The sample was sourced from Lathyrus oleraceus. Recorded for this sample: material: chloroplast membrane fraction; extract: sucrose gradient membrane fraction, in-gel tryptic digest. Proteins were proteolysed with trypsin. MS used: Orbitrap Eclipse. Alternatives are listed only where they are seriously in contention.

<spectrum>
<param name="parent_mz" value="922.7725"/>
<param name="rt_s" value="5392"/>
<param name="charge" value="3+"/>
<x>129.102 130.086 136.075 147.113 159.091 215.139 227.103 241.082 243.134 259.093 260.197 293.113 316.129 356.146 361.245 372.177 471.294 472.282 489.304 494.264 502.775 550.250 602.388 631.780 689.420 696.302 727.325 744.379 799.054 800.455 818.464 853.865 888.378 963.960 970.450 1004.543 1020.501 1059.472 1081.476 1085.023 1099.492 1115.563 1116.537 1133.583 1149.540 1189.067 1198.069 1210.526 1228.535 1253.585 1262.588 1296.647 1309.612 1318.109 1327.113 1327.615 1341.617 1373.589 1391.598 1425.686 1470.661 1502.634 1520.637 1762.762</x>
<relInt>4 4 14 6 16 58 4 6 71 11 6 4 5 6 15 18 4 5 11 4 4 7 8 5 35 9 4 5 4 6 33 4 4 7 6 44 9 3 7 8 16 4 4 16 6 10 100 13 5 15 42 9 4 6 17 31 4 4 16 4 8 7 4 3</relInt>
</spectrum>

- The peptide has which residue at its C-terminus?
  Lysine, K.

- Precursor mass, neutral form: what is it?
  Using (m/z − 1.00728) × 3, the mass is 2765.296 Da.

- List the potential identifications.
  IEEPEEIRESEEYEWESLQTLK (99%)

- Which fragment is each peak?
  129.102 y1-H2O, 130.086 y1-NH3, 136.075 immonium Y, 147.113 y1, 159.091 immonium W, 215.139 a2, 227.103 EP internal, 241.082 EE-H2O internal, 243.134 b2, 259.093 EE internal, 260.197 y2, 293.113 EY internal, 316.129 EW internal, 356.146 EEP internal, 361.245 y3, 372.177 b3, 471.294 y4-H2O, 472.282 y4-NH3, 489.304 y4, 494.264 y8-NH3++, 502.775 y8++, 602.388 y5, 689.420 y6, 799.054 y19+++, 800.455 y7-H2O, 818.464 y7, 963.960 y15++, 1004.543 y8, 1020.501 y16++, 1085.023 y17++, 1133.583 y9, 1149.540 y18++, 1189.067 y19-H2O++, 1198.069 y19++, 1253.585 y20-H2O++, 1262.588 y20++, 1296.647 y10, 1318.109 y21-H2O++, 1327.113 y21++, 1327.615 y21++ iso1, 1341.617 b11, 1425.686 y11, 1470.661 b12, 1762.762 b14